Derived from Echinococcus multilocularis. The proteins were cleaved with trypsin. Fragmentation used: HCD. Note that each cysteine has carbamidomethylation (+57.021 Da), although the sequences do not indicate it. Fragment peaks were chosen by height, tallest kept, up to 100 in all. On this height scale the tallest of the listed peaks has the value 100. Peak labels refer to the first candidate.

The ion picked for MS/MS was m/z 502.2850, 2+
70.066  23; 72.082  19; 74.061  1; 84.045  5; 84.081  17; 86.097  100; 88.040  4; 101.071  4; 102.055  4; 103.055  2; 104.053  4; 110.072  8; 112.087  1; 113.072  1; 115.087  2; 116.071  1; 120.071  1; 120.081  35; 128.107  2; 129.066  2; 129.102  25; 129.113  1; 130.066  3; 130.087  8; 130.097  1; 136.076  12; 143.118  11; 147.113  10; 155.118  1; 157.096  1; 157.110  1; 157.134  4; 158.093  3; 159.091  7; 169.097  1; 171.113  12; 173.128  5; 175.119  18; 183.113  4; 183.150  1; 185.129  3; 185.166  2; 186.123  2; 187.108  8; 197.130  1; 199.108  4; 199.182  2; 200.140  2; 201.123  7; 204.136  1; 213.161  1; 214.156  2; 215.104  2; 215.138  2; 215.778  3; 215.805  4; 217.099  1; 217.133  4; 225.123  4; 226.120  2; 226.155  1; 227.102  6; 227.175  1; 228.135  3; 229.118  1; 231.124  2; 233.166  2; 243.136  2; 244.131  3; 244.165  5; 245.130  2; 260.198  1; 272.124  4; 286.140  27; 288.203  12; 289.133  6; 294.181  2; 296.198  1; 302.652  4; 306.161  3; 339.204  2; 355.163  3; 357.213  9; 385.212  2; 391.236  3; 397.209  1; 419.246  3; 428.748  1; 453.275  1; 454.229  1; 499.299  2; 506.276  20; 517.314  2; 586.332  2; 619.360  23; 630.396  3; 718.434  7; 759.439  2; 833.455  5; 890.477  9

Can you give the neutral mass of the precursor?
In daltons, 1002.555, from (m/z − 1.00728) × 2.

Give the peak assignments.
72.082: V immonium | 86.097: L/I immonium | 88.040: D immonium | 104.053: M immonium | 112.087: R-NH3 immonium | 129.113: R immonium | 143.118: a2 | 157.110: y1-H2O | 158.093: y1-NH3 | 171.113: b2 | 173.128: internal IS-CO | 175.119: y1 | 183.113: internal IS-H2O | 185.166: internal VI-CO | 187.108: internal DV-CO | 201.123: internal IS | 213.161: internal VI | 215.104: internal DV | 245.130: y4-NH3(2+) | 272.124: internal GDV | 286.140: b3 | 289.133: y2-NH3 | 306.161: y2 | 357.213: a4 | 385.212: b4 | 419.246: y3 | 506.276: y4 | 619.360: y5 | 718.434: y6 | 833.455: y7 | 890.477: y8

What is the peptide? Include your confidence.
LGDVISIMR
Certainty: 99%
Could also be: none

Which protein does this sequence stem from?
Indoleamine 23 dioxygenase 2 (A0A068Y8F7), residues 193 to 201.

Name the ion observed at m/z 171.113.
The peak at m/z 171.113 is b2: the first 2 residues (LG), charge 1+.

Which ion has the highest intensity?
m/z 86.097 represents L/I immonium, namely the immonium ion of leucine or isoleucine.

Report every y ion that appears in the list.
y1, y2, y3, y4, y5, y6, y7 and y8.